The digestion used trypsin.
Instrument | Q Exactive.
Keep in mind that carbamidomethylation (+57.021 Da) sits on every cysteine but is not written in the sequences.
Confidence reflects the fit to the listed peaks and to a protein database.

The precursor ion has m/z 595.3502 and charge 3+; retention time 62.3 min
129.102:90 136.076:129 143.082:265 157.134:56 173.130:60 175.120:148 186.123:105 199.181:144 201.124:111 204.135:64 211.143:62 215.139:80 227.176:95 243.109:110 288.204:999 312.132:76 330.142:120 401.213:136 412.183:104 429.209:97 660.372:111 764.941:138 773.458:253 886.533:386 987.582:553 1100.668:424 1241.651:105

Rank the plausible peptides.
AALSGANVLTLIEKDIR
Assignment confidence: very strong, 99%
Close rivals: none

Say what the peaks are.
288.204 (y2+), 987.582 (y8+), 1100.668 (y9+), 886.533 (y7+), 143.082 (b2+), 773.458 (y6+), 175.120 (y1+), 199.181 (internal LI-CO), 764.941 (y14++), 330.142 (internal SGAN), 660.372 (y5+), 201.124 (internal LS), 243.109 (internal GAN), 227.176 (internal LI), 215.139 (internal LT), 173.130 (internal LS-CO)

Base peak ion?
The annotation at m/z 288.204 is y2+, which stands for the last 2 residues (IR), charge 1+.

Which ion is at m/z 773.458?
The signal at m/z 773.458 is annotated y6+: the last 6 residues (IEKDIR), charge 1+.